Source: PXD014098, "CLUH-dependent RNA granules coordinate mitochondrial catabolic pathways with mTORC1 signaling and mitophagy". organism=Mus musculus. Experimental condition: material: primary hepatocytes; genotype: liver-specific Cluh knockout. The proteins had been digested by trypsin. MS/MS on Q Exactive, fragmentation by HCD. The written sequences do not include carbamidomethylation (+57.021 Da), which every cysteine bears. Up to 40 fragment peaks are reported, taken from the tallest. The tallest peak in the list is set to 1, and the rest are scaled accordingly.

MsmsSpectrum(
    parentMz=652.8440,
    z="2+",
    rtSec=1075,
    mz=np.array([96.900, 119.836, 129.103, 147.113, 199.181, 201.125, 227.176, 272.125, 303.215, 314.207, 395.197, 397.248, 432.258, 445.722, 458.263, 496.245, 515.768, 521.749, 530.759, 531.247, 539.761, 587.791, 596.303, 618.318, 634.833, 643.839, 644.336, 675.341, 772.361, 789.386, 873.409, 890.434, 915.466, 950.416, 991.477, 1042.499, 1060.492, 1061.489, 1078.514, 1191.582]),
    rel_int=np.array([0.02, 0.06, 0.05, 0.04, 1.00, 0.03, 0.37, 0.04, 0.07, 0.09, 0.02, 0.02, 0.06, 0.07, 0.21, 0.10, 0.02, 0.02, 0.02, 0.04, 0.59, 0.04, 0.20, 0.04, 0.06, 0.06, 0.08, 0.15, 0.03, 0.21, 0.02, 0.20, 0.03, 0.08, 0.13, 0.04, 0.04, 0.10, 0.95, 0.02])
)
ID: IISTTNGGQ[Deamidated]ERK (confidence 98%)
PTMs: deamidation on Q9; Calculated mass: 1303.6732 Da; Mass error: +0.2 ppm; Matched intensity: 88%; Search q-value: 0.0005; From protein: Amine oxidase [flavin-containing] B (Maob, Q8BW75); Position in protein: 198-209; Organism: Mus musculus; Observed mass: 1303.673 Da
Identified fragments:
199.181 → a2
1078.514 → y10
539.761 → y10++
227.176 → b2
789.386 → y7
890.434 → y8
596.303 → y11++
675.341 → y6
991.477 → y9
496.245 → y9++
1061.489 → y10-NH3
314.207 → b3
644.336 → precursor-NH3++
303.215 → y2
445.722 → y8++
643.839 → precursor-H2O++
432.258 → y3
129.103 → y1-H2O
587.791 → y11-NH3++
618.318 → y5
147.113 → y1
531.247 → y10-NH3++
201.125 → int(IS)
772.361 → y7-NH3
530.759 → y10-H2O++
873.409 → y8-NH3
397.248 → b4-H2O
395.197 → y7++